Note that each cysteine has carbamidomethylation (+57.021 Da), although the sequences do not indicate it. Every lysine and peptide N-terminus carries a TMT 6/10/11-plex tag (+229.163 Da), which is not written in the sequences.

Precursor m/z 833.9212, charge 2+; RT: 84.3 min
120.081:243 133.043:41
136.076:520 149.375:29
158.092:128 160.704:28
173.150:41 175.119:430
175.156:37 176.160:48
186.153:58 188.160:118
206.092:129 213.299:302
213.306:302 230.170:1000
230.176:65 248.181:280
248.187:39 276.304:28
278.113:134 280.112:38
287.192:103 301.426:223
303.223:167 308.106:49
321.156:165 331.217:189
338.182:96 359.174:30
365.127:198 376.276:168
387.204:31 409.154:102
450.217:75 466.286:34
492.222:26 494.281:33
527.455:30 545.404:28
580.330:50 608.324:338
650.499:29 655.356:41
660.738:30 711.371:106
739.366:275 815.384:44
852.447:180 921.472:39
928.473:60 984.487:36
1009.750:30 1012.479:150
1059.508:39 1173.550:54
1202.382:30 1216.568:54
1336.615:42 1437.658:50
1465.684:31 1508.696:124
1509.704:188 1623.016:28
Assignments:
175.119 → y1
338.182 → y2
655.356 → y5
815.384 → y6
928.473 → y7
1059.508 → y8
1173.550 → y9
1336.615 → y10
331.217 → b1
494.281 → b2
608.324 → b3
739.366 → b4
852.447 → b5
1012.479 → b6
1216.568 → b8
158.092 → y1-NH3
321.156 → y2-NH3
303.223 → a1
466.286 → a2
580.330 → a3
711.371 → a4
984.487 → a6
278.113 → int. YN
280.112 → int. CF-CO
308.106 → int. CF
359.174 → int. NML
365.127 → int. CFG
409.154 → int. YNM
120.081 → immonium F
133.043 → immonium C(cam)
136.076 → immonium Y
230.170 → intact tag
Putative peptide: TYNMLCFGIYR
Estimated probability: 0.99
Mods: only the fixed ones; Mass error: +4.1 ppm; Cleavages seen: 9 of 10; Protein: Calcium-activated potassium channel subunit alpha-1 (Kcnma1, Q08460); Position in protein: 1102-1112; Residues the ladder does not order: F7-G8

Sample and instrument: The sample was taken from Mus musculus. Sample details: run type: fraction series; material: hippocampus; time: 12 months of age; extract: RIPA-insoluble fraction (8 M urea, 2% SDS); tmt mix: wild type and N40K transgenic; fraction: 32. The digesting enzyme was trypsin. The instrument was Q Exactive HF, and the fragmentation method was HCD.